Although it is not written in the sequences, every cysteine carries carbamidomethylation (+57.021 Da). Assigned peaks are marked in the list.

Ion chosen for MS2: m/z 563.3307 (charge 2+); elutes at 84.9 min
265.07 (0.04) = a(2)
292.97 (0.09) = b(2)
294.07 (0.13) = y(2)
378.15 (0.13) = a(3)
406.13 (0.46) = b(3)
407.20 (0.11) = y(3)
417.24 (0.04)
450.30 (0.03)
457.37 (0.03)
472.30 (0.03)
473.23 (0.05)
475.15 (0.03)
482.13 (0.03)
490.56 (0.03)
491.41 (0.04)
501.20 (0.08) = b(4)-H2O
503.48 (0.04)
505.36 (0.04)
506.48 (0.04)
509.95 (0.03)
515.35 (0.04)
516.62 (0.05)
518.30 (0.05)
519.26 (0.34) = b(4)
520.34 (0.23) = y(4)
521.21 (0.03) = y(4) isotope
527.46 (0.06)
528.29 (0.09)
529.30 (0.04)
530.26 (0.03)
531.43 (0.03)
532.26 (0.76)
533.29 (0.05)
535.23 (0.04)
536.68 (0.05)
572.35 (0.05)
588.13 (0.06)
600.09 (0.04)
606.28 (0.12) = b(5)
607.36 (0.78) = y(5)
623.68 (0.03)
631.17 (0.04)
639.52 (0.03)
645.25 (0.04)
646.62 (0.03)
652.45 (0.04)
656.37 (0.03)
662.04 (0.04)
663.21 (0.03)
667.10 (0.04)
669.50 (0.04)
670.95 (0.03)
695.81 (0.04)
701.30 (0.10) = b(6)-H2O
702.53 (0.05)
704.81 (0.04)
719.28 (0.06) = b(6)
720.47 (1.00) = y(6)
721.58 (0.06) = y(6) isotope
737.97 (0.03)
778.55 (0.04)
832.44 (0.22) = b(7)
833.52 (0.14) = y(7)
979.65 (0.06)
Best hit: (+27.99)-TYIISILFK
Match confidence: 85%
Theoretical neutral mass: 1124.6481 Da
Explained intensity: 61%
Bond coverage: 6 of 8
Precursor neutral mass: 1124.647 Da

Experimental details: Species listed for the study: Mus musculus and Rattus norvegicus. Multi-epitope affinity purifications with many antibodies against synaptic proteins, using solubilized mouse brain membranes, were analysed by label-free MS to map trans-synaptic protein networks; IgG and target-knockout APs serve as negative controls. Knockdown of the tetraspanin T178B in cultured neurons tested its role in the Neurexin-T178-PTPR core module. Conditions of this sample: material: brain membrane fraction; treatment: affinity purification with anti-GBRG2; method: Orbitrap Elite, CID top10. Proteins were digested with trypsin. Fragmentation type: CID. The fragment scans are low resolution (about ±0.5 m/z).